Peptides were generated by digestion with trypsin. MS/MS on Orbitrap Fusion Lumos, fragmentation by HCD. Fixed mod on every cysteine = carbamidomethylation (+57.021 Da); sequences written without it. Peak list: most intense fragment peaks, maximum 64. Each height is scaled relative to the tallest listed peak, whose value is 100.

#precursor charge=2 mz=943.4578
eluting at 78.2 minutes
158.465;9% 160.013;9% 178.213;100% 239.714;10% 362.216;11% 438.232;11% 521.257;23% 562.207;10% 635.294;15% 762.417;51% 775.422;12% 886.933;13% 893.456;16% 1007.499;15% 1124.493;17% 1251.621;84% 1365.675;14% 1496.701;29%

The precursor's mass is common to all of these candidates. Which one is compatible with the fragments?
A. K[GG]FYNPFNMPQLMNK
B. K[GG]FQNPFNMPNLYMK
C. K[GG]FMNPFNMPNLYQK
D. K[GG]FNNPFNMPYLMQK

Best fit: C

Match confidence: 99%
Peak labels: 362.216 (a2), 438.232 (y3), 521.257 (b3), 635.294 (b4), 762.417 (y6), 893.456 (y7), 1007.499 (y8), 1124.493 (b8), 1251.621 (y10), 1365.675 (y11), 1496.701 (y12)